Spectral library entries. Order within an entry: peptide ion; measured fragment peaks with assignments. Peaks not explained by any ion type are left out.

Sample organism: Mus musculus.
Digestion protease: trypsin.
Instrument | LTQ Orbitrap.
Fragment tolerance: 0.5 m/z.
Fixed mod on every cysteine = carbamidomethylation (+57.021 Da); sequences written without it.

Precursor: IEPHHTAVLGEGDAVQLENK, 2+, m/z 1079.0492
686.34=2.5 = y13^2
768.37=2.4 = b7-18
786.49=4.5 = b7
801.39=14.9 = y7
885.40=13.5 = b8
886.45=3.8 = b8+i
899.50=4.8 = y8-17
916.36=3.8 = y8
949.36=61.8 = b18^2 or y18-18^2
958.29=100.0 = y18^2
973.48=10.3 = y9
974.48=3.9 = y9+i
980.46=3.6 = b9-18
998.46=13.8 = b9
999.64=7.7 = b9+i
1006.48=12.4 = b19^2
1055.54=4.5 = b10
1070.18=12.2 = precursor-18^2
1159.51=18.8 = y11
1160.49=7.1 = y11+i
1184.63=10.8 = b11
1185.53=3.8 = b11+i
1272.47=13.2 = y12
1356.77=11.1 = b13
1357.80=7.6 = b13+i
1371.62=7.3 = y13
1372.58=6.4 = y13+i
1442.74=5.2 = y14
1443.64=5.2 = y14+i
1526.71=15.0 = b15
1527.72=5.7 = b15+i
1543.86=9.7 = y15
1544.76=8.7 = y15+i
1654.76=5.1 = b16
1655.69=4.0 = b16+i
1680.89=8.1 = y16
1681.97=4.7 = y16+i
ID confidence: 99%